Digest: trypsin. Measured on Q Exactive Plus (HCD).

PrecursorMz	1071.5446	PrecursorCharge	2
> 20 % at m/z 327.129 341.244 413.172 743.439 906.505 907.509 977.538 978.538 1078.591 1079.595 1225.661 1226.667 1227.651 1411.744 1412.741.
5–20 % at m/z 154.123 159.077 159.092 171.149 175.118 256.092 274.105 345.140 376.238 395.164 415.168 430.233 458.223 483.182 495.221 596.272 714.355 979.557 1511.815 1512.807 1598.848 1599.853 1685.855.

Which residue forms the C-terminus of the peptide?
The residue is arginine (R).

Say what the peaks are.
y1 (175.118); y7 (743.439); y8 (906.505); y9 (977.538); y10 (1078.591); y11 (1225.661); y12 (1411.744); b3 (274.105); b4 (345.140); b5 (458.223); b3-H2O (256.092); b4-H2O (327.129); a2 (159.077); a5 (430.233); immonium W (159.092); y8 isotope (907.509); y9 isotope (978.538)

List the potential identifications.
1) DASALSSVWFTAYPASIVTR [99%]

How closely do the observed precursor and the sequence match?
The computed m/z is 1071.5469; the error is therefore -2.2 ppm.

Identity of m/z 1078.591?
Ion: y10. m/z: 1078.591. Corresponds to the last 10 residues (TAYPASIVTR), charge 1+.

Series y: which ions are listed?
y1, y7, y8, y9, y10, y11 and y12.

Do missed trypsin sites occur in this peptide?
It has none.